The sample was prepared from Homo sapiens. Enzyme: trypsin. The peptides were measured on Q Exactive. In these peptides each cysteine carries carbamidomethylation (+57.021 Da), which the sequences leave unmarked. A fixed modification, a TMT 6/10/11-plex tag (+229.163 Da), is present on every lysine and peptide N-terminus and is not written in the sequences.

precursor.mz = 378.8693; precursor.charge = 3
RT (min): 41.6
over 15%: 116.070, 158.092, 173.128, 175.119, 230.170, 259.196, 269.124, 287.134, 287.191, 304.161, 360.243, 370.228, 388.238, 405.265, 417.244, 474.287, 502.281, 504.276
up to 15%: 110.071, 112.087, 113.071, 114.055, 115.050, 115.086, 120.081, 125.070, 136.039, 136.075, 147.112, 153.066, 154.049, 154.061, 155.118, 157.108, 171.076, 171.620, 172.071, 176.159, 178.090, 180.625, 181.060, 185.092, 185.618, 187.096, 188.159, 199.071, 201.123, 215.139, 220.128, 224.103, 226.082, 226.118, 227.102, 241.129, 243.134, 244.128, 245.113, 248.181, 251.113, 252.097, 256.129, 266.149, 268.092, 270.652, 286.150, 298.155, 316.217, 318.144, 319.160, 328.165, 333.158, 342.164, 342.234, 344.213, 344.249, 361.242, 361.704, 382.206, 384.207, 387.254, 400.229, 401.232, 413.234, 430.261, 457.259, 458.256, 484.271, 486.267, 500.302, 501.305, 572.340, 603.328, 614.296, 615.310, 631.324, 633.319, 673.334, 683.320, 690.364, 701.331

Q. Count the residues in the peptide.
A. Residue count: 8.

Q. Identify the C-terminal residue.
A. Arginine [R].

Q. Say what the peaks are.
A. 175.119 is y1 +R; 304.161 is y2 +E; 417.244 is y3 +L; 504.276 is y4 +S; 633.319 is y5 +E; 287.191 is b1 +G; 388.238 is b2 +T; 502.281 is b3 +N; 631.324 is b4 +E; 157.108 is y1-H2O; 158.092 is y1-NH3; 286.150 is y2-H2O; 287.134 is y2-NH3; 486.267 is y4-H2O; 244.128 is y4-NH3++; 615.310 is y5-H2O; 370.228 is b2-H2O; 484.271 is b3-H2O; 614.296 is b4-NH3; 701.331 is b5-NH3; 259.196 is a1; 360.243 is a2; 474.287 is a3; 603.328 is a4; 173.128 is internal SL-CO; 201.123 is internal SL; 215.139 is internal LE-CO; 243.134 is internal LE; 112.087 is Imm-R-NH3; 230.170 is intact tag

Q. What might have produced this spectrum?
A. GTNESLER (99%)

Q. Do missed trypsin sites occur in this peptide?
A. Zero missed sites.

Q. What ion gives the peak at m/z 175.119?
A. m/z: 175.119 | Ion: y1 | Description: the last residue (R), charge 1+